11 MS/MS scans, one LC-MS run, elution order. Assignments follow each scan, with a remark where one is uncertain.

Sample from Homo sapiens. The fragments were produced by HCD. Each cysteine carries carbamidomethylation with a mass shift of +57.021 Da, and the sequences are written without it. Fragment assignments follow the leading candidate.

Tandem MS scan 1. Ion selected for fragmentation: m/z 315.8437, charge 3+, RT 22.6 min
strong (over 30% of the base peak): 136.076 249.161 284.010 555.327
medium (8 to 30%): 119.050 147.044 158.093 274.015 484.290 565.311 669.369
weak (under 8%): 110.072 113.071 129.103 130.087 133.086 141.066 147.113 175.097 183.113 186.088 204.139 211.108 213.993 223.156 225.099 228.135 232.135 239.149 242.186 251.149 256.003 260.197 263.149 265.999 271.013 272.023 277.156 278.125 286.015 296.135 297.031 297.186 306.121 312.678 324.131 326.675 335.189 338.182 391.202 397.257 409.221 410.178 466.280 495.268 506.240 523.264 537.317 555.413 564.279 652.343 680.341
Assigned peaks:
imm H	110.072
y1-18	129.103
y1-17	130.087
imm Y	136.076
y1	147.113
int(NA-28)	158.093
int(NA)	186.088
int(HI-28)	223.156
int(SH)	225.099
int(IN)	228.135
y2-18	242.186
a2	249.161
int(HI)	251.149
y2	260.197
b2	277.156
int(ASH-18)	278.125
int(ASH)	296.135
y6-17^2+	326.675
y6^2+	335.189
int(SHI)	338.182
b3	391.202
y3	397.257
int(ASHI)	409.221
int(NASH)	410.178
y4-18	466.280
y4	484.290
y5-18	537.317
y5	555.327
y6-17	652.343
y6	669.369
Sequence: YINASHIK (confident)
Chemical formula: C43H68N12O12
Order taken from the database: Y1-I2

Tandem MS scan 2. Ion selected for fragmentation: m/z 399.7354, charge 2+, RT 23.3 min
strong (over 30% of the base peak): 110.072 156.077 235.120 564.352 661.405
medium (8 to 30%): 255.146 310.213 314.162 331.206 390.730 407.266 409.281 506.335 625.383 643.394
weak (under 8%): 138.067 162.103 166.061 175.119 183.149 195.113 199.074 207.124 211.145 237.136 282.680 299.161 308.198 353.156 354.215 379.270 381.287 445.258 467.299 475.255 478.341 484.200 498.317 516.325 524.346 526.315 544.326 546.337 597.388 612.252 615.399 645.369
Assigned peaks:
imm H	110.072
y1-18	138.067
y1	156.077
int(PI-28)	183.149
int(PP)	195.113
a2	207.124
int(PI)	211.145
b2	235.120
y2-18	237.136
y2	255.146
y5^2+	282.680
int(PPI)	308.198
int(PIV)	310.213
b3-18	314.162
y6^2+	331.206
y3	354.215
precursor-18^2+	390.730
int(PPIV)	407.266
int(PIVV)	409.281
b4	445.258
y4	467.299
int(PPIVV)	506.335
b5-18	526.315
b5	544.326
y5	564.352
a6	615.399
b6-18	625.383
b6	643.394
y6	661.405
Sequence: HPPIVVH (confident)
Chemical formula: C38H59N11O8
Species: Homo sapiens
Order taken from the database: none

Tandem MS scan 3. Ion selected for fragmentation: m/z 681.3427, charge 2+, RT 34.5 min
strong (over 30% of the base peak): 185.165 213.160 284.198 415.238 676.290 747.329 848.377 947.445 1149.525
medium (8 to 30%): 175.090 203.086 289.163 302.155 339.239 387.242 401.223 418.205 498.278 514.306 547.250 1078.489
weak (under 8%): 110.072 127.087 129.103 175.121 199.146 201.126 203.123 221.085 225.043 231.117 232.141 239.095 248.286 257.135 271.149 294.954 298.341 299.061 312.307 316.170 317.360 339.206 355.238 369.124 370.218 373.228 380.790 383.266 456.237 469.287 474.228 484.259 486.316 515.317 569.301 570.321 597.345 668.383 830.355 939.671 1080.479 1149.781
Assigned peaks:
int(AM-28)	175.090
y1	175.121
a2	185.165
int(VT)	201.126
int(AM)	203.086
int(MV-28)	203.123
b2	213.160
int(MV)	231.117
y2	232.141
b3	284.198
y3	289.163
int(AMV)	302.155
int(IAM)	316.170
a4	387.242
b4	415.238
y4	418.205
y9^2+	474.228
a5	486.316
b5	514.306
y5	547.250
b6-18	597.345
b7-18	668.383
y6	676.290
y7	747.329
y8	848.377
y9	947.445
y10	1078.489
y11	1149.525
Sequence: VIAMVTAEEEGGR (confident)
Chemical formula: C56H96N16O21S
Species: Homo sapiens
Order taken from the database: V1-I2

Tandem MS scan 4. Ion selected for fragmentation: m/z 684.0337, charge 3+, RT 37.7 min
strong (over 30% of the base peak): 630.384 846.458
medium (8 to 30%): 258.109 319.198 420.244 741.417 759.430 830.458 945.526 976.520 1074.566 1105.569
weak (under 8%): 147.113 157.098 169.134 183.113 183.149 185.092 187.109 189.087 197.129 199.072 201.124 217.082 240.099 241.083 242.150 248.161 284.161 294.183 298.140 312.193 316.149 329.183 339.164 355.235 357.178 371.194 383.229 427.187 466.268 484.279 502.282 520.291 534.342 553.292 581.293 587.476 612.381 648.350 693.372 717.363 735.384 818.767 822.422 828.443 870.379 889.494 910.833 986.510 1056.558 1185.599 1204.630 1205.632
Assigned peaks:
y1	147.113
a2	157.098
int(PV-28)	169.134
int(SL-18)	183.113
b2	185.092
int(VS)	187.109
int(SE-28)	189.087
int(PV)	197.129
int(SE-18)	199.072
int(SL)	201.124
int(SE)	217.082
int(QE-18)	240.099
int(LQ)	242.150
y2	248.161
int(QE)	258.109
b3	284.161
int(PLT-18)	294.183
int(EVS-18)	298.140
int(PLT)	312.193
int(EVS)	316.149
y3	319.198
int(QSL)	329.183
int(QEV-18)	339.164
a4	355.235
int(QEV)	357.178
int(LQE)	371.194
b4	383.229
y4	420.244
int(PLTAT)	484.279
b5-18	502.282
b5	520.291
b10^2+	553.292
y6-18	612.381
y6	630.384
b6	648.350
y13-17^2+	693.372
b7-18	717.363
b7	735.384
y7-18	741.417
y7	759.430
y8-18	828.443
b8-18	830.458
y8	846.458
y9	945.526
b9	976.520
y10-18	1056.558
y10	1074.566
b10	1105.569
y11-17	1185.599
b11	1204.630
b11 isotope	1205.632
Sequence: SPVVHQSLQEVSEPLTATK (confident)
Chemical formula: C89H148N24O31
Species: Homo sapiens
Order taken from the database: S1-P2, L8-Q9, P14-L15

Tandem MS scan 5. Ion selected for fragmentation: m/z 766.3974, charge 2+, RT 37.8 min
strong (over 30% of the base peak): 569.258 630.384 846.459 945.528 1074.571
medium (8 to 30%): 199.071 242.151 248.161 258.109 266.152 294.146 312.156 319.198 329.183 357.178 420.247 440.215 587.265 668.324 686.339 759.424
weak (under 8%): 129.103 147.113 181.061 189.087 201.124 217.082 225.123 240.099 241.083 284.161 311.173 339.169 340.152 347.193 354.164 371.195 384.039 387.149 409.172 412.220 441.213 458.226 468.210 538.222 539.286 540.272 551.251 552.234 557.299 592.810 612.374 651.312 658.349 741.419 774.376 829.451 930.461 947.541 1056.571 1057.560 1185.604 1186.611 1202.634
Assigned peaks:
y1-18	129.103
y1	147.113
a2	189.087
b2-18	199.071
int(SL)	201.124
b2	217.082
int(QE-18)	240.099
int(LQ)	242.151
y2	248.161
int(QE)	258.109
int(SLQ-18)	311.173
b3-18	312.156
y3	319.198
int(SLQ)	329.183
int(QEV-18)	339.169
int(QEV)	357.178
int(LQE)	371.195
y4	420.247
b4-18	440.215
b4	458.226
b5-18	569.258
b5	587.265
y11-18^2+	592.810
y6-18	612.374
y6	630.384
b6-18	668.324
b6	686.339
y7-18	741.419
y7	759.424
y8	846.459
y9	945.528
y10-18	1056.571
y10	1074.571
y11-17	1185.604
y11-17 isotope	1186.611
y11	1202.634
Sequence: Q[Deamidated]SLQEVSEPLTATK (confident)
Chemical formula: C65H110N16O26
Species: Homo sapiens
Order taken from the database: Q1-S2, P9-L10

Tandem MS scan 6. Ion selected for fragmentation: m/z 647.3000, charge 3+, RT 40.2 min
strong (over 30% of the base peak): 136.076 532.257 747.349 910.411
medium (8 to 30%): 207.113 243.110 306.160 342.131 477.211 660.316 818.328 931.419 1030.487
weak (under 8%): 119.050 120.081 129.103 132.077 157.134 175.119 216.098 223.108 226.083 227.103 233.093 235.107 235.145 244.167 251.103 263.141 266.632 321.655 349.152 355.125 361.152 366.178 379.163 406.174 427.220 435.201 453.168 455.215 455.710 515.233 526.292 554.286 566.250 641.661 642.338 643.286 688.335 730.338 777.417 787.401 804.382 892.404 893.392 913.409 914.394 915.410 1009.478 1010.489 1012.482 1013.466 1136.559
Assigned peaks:
imm Y	136.076
y1	175.119
a2	207.113
int(SQ)	216.098
int(YS-28)	223.108
int(PE)	227.103
int(YS-18)	233.093
b2	235.107
int(VY-28)	235.145
int(NQ)	243.110
int(YS)	251.103
int(VY)	263.141
y4^2+	266.632
y2	306.160
y5-18^2+	321.655
int(PED)	342.131
b3	349.152
int(YSQ-18)	361.152
int(YSQ)	379.163
int(YNQ)	406.174
y3	435.201
int(PEDL)	455.215
y7^2+	455.710
b4	477.211
y4-17	515.233
y4	532.257
int(PEDLV)	554.286
y5-17	643.286
y5	660.316
y6	747.349
b7	818.328
y7-18	892.404
y7-17	893.392
y7	910.411
b8-18	913.409
b8-17	914.394
b8	931.419
y8	1009.478
y8 isotope	1010.489
b9-18	1012.482
b9-17	1013.466
b9	1030.487
Sequence: AYNQPEDLVYSQPEMR (confident)
Chemical formula: C84H126N22O29S
Species: Homo sapiens
Order taken from the database: A1-Y2, P5-D7

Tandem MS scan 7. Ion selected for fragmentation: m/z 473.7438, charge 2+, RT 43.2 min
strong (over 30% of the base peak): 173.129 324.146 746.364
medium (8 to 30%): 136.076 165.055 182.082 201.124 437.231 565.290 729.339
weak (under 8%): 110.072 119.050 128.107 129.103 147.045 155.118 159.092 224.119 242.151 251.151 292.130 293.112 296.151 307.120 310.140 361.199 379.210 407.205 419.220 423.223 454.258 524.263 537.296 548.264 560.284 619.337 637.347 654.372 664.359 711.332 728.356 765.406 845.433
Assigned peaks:
imm H	110.072
imm Y	136.076
imm W	159.092
a2	173.129
y1	182.082
b2	201.124
int(LQ)	242.151
int(HL)	251.151
y2-18	292.130
y2-17	293.112
int(WH-28)	296.151
y2	310.140
int(WH)	324.146
int(HLQ)	379.210
y3	423.223
int(WHL)	437.231
b4	524.263
y4	560.284
int(WHLQ)	565.290
b5-18	619.337
b5	637.347
y5-17	729.339
y5	746.364
b6	765.406
y6	845.433
Sequence: TVWHLQY (confident)
Chemical formula: C46H63N11O11
Order taken from the database: none

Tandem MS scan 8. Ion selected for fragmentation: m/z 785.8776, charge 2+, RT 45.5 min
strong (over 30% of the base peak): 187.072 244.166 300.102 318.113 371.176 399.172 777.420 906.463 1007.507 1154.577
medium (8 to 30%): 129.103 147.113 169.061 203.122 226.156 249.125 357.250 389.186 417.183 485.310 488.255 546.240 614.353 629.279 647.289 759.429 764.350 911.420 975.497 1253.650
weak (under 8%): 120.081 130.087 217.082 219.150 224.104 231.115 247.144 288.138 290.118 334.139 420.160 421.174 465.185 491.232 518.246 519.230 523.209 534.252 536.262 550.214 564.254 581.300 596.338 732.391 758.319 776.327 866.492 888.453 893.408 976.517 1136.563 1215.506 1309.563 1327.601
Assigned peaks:
imm F	120.081
y1-18	129.103
y1-17	130.087
y1	147.113
b2-18	169.061
b2	187.072
int(MV-28)	203.122
int(VF-28)	219.150
y2-18	226.156
int(MV)	231.115
y2	244.166
int(VF)	247.144
int(FT)	249.125
int(GMV)	288.138
a3	290.118
b3-18	300.102
b3	318.113
y3	357.250
a4	389.186
b4-18	399.172
b4	417.183
int(YEQ)	421.174
y4	485.310
int(TEYE)	523.209
b5-18	546.240
int(EYEQ)	550.214
b5	564.254
y5-18	596.338
y5	614.353
b6-18	647.289
b7-18	776.327
y6	777.420
y7-18	888.453
y7	906.463
y8	1007.507
y9-18	1136.563
y9	1154.577
y10	1253.650
b11	1327.601
Sequence: EGMVFTEYEQIPK (confident)
Chemical formula: C71H107N15O23S
Species: Homo sapiens
Order taken from the database: E1-G2

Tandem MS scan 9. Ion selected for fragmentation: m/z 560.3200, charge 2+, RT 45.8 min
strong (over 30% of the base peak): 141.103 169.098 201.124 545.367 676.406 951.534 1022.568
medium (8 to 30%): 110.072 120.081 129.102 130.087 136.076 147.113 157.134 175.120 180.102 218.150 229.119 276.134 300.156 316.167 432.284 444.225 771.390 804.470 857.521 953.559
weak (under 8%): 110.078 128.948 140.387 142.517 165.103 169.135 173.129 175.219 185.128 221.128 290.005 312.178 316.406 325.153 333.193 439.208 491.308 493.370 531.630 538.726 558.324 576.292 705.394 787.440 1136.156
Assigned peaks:
imm F	120.081
y1-18	129.102
y1-17	130.087
a2	141.103
y1	147.113
int(IA-28)	157.134
b2	169.098
int(IA)	185.128
y2-17	201.124
y2	218.150
int(FQ)	276.134
b3	316.167
y4	432.284
b4	444.225
y5	545.367
y6	676.406
b7-18	771.390
y7-17	787.440
y7	804.470
y8	951.534
y9	1022.568
Sequence: PAFQMITIAK (probable)
Chemical formula: C52H86N12O13S
Species: Homo sapiens
Order taken from the database: T7-I8

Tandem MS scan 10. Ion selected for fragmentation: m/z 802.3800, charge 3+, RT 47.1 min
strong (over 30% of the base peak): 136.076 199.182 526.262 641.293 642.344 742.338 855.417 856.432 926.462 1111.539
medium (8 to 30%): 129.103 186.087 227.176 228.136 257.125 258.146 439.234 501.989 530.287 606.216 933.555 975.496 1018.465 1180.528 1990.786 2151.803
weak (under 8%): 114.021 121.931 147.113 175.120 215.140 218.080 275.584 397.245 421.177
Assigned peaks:
imm Y	136.076
y1	175.120
int(NA)	186.087
a2	199.182
int(LT)	215.140
b2	227.176
int(IN)	228.136
int(NAA)	257.125
b4-18	397.245
y3	439.234
y4	526.262
b5	530.287
y5	641.293
y6	742.338
y7	855.417
y8	926.462
y10	1111.539
b11	1180.528
Sequence: LISTDGDSNNYINAALTDSYTR via the M+1 peak (likely); else LISTDGDSNN[Deamidated]YINAALTDSYTR (unlikely); else LISTDGDSN[Deamidated]NYINAALTDSYTR (unlikely)
Species: Homo sapiens

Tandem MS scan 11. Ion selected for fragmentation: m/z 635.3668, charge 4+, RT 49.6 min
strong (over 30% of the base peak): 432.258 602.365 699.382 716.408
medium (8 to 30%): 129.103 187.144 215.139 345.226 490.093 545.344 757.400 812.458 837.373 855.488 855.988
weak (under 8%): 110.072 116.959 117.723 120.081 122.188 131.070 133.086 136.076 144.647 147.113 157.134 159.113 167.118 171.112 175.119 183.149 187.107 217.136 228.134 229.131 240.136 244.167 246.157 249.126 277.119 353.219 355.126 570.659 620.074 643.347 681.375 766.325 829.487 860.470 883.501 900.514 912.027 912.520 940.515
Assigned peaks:
int(SV-28)	159.113
int(GL)	171.112
y1	175.119
int(SV)	187.107
int(LN)	228.134
y2-17	229.131
y2	246.157
y3	345.226
y4	432.258
y5	545.344
b16^3+	570.659
y6	602.365
y7-17	699.382
y7	716.408
y8-17	812.458
y8	829.487
b16^2+	855.488
b16^2+ isotope	855.988
y9-17	883.501
b17^2+	912.027
b17^2+ isotope	912.520
Sequence: KMAGLEAQKRPLMLAALNGLSVAR (probable)
Chemical formula: C110H196N34O30S2
Species: Homo sapiens
Order taken from the database: K1-A16